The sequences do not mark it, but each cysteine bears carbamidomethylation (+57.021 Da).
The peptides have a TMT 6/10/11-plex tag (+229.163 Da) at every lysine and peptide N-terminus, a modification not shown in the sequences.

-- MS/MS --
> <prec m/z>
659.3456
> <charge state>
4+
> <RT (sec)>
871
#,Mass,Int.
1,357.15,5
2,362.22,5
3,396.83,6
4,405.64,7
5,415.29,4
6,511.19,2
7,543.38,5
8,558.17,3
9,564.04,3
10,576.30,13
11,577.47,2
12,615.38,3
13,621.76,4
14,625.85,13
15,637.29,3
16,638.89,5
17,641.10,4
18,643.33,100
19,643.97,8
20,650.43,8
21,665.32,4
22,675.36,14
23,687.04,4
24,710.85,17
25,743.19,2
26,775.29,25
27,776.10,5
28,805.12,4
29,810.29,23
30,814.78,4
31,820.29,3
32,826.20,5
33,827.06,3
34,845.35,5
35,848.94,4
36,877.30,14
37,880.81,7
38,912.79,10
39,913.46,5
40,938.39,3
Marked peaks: 543.38 (y11^2) | 576.30 (y6) | 577.47 (y6 isotope) | 625.85 (b6^2) | 643.33 (y13^2) | 675.36 (b7^2) | 710.85 (b8^2) | 775.29 (b9^2) | 810.29 (y8) | 848.94 (b10^2) | 877.30 (b11^2) | 912.79 (b12^2) | 938.39 (y10)
ID: IKEEYEVAEM[Oxidation]GAPHGSASVR
Match confidence: 0.99
Molecular formula: C108[13C]8H186N28[15N]2O37S; Mass error: +0.3 ppm; Bonds covered: 8 of 19; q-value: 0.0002; From protein: Interferon-induced transmembrane protein 3 (Ifitm3, Q9CQW9); Organism: Mus musculus; Order taken from the database: I1-E6, P13-H14, G15-R20

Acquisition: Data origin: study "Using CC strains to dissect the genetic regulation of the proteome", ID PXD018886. The origin of the sample is Mus musculus. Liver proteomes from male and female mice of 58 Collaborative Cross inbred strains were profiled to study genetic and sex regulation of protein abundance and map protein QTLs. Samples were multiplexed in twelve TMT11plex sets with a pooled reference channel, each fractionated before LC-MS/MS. Sample conditions: material: liver; strain: Collaborative Cross inbred strains (mixed); mixed: 10 Collaborative Cross mice of both sexes plus pooled reference channel. The sample was digested using trypsin. The measurements used Orbitrap Fusion Lumos as the mass spectrometer and CID for fragmentation. Fragment masses are of low resolution, good to about 0.5 m/z.